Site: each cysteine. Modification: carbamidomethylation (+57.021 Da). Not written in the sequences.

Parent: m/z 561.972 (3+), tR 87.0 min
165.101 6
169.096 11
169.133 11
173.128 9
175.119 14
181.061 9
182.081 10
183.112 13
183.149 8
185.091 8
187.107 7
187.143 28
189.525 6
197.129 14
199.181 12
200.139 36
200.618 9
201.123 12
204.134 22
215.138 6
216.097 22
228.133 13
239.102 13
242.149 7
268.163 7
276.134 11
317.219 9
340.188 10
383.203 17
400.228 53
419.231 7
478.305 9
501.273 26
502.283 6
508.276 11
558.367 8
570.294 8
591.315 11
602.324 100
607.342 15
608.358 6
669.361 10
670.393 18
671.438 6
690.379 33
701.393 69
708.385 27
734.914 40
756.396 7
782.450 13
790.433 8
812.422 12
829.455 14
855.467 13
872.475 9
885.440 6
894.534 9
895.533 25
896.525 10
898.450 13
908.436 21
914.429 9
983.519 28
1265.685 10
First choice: VPAPLETFQVTTPQR
Confidence: 0.98
Species: Cricetulus griseus
Observed mass: 1682.894 Da
Fragment matches: {"169.096": "internal PA", "169.133": "a2", "173.128": "internal VT-CO", "175.119": "y1", "183.112": "internal VT-H2O", "197.129": "b2", "200.139": "internal QV-CO", "200.618": "y3^2", "201.123": "internal VT", "228.133": "internal QV", "268.163": "b3", "276.134": "internal FQ", "340.188": "internal PLE", "383.203": "y3-NH3", "400.228": "y3", "478.305": "b5", "501.273": "y4", "508.276": "internal PAPLE", "602.324": "y5", "607.342": "b6", "690.379": "b7-H2O", "701.393": "y6", "708.385": "b7", "812.422": "y7-NH3", "829.455": "y7", "855.467": "b8", "983.519": "b9"}

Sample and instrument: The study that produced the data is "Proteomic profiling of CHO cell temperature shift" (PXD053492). Material from Cricetulus griseus was analysed. Experimental condition: strain: CHO-K1 (monoclonal antibody producing); material: cells; medium: SFM-II; treatment: temperature shift to 31 °C. Protein cleavage by trypsin. The instrument was Orbitrap Eclipse, and the fragmentation method was HCD.